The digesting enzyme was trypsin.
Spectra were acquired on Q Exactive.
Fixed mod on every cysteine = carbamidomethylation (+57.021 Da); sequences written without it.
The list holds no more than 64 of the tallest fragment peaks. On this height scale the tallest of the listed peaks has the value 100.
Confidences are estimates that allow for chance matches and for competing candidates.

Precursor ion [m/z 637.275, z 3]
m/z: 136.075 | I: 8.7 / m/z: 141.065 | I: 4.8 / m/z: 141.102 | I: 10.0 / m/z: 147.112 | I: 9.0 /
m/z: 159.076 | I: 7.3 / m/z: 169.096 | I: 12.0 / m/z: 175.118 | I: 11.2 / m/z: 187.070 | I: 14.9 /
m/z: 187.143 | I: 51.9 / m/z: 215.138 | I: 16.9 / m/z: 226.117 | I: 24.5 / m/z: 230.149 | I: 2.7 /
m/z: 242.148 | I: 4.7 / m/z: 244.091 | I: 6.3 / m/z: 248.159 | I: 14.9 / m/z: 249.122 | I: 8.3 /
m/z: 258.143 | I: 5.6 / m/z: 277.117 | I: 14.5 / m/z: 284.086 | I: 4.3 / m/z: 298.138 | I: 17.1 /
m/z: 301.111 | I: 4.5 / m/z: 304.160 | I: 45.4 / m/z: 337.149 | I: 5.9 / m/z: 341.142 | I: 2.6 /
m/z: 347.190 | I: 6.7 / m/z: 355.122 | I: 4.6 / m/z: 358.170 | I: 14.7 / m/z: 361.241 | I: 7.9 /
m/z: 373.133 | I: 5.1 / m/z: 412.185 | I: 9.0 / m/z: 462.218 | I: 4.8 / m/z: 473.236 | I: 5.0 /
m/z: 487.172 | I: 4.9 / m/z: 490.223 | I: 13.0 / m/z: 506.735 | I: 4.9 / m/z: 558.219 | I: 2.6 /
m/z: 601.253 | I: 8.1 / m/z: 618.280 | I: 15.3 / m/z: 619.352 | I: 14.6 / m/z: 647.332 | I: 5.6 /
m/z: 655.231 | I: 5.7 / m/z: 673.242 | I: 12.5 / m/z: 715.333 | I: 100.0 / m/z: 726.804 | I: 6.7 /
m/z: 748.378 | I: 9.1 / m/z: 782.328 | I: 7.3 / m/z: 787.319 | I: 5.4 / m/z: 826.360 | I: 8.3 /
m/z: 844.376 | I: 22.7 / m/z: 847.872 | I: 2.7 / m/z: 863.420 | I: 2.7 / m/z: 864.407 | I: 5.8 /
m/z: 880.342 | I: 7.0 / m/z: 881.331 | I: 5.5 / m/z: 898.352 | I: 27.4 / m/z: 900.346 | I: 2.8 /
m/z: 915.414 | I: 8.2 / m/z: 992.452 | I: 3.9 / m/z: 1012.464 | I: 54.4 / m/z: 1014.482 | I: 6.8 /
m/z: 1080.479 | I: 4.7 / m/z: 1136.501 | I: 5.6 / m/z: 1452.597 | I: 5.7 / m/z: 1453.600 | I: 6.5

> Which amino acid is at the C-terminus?
Arginine, R.

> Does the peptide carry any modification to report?
No.

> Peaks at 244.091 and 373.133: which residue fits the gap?
The separation is 129.042, consistent with glutamate (E) at residue mass 129.043.

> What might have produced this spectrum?
GEGEGQDPQPAEPQADER - 0.99

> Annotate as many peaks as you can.
- internal PA-CO, 141.102
- a2, 159.076
- internal PA, 169.096
- y1, 175.118
- b2, 187.070
- internal PQ, 226.117
- b3, 244.091
- internal PAE, 298.138
- internal GQD, 301.111
- y2, 304.160
- internal QDP, 341.142
- b4-H2O, 355.122
- y6^2, 358.170
- b4, 373.133
- y4, 490.223
- y9^2, 506.735
- y5-NH3, 601.253
- y5, 618.280
- b7-H2O, 655.231
- b7, 673.242
- y6, 715.333
- y7-H2O, 826.360
- y7, 844.376
- b9-H2O, 880.342
- b9-NH3, 881.331
- b9, 898.352
- y8, 915.414
- y9, 1012.464